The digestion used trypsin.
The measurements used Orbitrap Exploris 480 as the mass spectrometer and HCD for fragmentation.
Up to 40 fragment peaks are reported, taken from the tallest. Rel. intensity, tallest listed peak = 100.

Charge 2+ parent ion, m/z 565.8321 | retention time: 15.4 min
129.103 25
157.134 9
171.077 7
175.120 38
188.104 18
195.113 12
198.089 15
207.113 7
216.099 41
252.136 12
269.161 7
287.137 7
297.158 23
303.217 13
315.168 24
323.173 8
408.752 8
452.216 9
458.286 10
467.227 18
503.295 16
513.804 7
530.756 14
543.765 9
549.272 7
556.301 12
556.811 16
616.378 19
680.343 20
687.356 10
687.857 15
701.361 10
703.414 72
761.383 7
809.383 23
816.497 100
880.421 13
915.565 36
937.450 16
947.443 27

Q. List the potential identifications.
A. NTVLSLAEKR (prob. 99%)

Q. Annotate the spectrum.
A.
175.120,y1
303.217,y2
503.295,y4
616.378,y5
703.414,y6
816.497,y7
408.752,y7^2+
915.565,y8
458.286,y8^2+
216.099,b2
315.168,b3
198.089,b2-18
297.158,b3-18
188.104,a2

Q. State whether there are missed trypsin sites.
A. 1: after K9.

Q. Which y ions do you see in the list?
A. y1, y2, y4, y5, y6, y7 and y8.